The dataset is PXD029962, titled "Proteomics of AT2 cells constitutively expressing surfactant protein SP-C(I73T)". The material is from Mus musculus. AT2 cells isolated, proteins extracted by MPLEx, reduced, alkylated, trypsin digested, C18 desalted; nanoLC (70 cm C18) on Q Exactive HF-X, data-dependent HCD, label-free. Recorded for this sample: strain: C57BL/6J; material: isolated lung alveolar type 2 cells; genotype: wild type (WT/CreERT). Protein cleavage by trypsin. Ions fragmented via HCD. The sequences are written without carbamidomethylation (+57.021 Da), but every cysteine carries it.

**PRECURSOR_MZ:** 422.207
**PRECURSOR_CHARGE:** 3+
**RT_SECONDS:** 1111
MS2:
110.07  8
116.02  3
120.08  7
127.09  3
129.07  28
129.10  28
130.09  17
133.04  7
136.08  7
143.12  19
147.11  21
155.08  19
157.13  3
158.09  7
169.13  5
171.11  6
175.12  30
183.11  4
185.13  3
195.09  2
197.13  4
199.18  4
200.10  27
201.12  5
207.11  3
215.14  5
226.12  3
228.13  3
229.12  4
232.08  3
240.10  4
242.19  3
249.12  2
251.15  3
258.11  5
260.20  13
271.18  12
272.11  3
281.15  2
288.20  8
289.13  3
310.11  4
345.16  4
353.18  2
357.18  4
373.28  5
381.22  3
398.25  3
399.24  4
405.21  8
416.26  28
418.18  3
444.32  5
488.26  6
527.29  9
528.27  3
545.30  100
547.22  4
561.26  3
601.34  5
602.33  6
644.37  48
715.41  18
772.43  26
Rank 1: CKEENCAILK [fairly confident, 90%]
Share of listed intensity explained: 17% | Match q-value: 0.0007 | Protein match: Thimet oligopeptidase (Thop1, Q8C1A5) | Protein's organism: Mus musculus | Observed mass: 1263.599 Da | Residues the ladder does not order: C1-K2, N5-C6
Peaks accounted for: y1-H2O 129.10 | y1 147.11 | y1-NH3 130.09 | y2 260.20 | a1 133.04 | y4 444.32 | y3 373.28 | b4 547.22 | b3 418.18 | b2 289.13 | b2-NH3 272.11 | y2-H2O 242.19